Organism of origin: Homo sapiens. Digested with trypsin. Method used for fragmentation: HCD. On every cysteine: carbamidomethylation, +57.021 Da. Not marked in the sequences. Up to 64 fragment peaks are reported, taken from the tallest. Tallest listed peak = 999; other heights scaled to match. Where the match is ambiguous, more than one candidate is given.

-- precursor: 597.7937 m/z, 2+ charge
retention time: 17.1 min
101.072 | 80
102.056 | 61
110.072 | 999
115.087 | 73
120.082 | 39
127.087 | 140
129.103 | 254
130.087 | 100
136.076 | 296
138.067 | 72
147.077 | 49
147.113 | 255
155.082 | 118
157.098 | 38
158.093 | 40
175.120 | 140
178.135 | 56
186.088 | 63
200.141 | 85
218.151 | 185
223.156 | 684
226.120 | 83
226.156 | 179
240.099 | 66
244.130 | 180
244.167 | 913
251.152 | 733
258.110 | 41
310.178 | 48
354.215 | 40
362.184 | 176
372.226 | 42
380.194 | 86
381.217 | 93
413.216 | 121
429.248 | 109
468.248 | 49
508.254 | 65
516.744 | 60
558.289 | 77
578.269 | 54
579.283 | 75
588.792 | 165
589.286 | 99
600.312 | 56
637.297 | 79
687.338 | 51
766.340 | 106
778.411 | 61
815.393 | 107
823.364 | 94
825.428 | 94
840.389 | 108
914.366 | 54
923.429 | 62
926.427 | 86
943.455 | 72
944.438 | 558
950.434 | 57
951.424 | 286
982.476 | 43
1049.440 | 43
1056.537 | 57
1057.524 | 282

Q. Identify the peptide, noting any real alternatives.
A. HLEQQ[Deamidated]EGQPK (prob. 0.95)

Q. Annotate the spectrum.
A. 101.072 (Q immonium) | 102.056 (E immonium) | 110.072 (H immonium) | 129.103 (y1-18) | 130.087 (y1-17) | 147.113 (y1) | 158.093 (int(GQ-28)) | 186.088 (int(GQ)) | 223.156 (a2) | 226.120 (int(QP)) | 226.156 (y2-18) | 240.099 (int(EQ-18)) | 244.167 (y2) | 251.152 (b2) | 258.110 (int(EQ)) | 354.215 (y3-18) | 362.184 (b3-18) | 372.226 (y3) | 380.194 (b3) | 429.248 (y4) | 508.254 (b4) | 558.289 (y5) | 588.792 (parent-18(2+)) | 589.286 (parent-17(2+)) | 637.297 (b5) | 687.338 (y6) | 766.340 (b6) | 815.393 (y7) | 823.364 (b7) | 923.429 (a8) | 926.427 (y8-18) | 944.438 (y8) | 951.424 (b8) | 1057.524 (y9)

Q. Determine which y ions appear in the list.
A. y1, y2, y3, y4, y5, y6, y7, y8 and y9.

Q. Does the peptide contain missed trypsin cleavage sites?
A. Missed cleavages: none.

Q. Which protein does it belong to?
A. Involucrin (IVL, P07476), residues 315 to 324.

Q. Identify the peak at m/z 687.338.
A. The ion at m/z 687.338 is y6, corresponding to the last 6 residues (QEGQPK), charge 1+.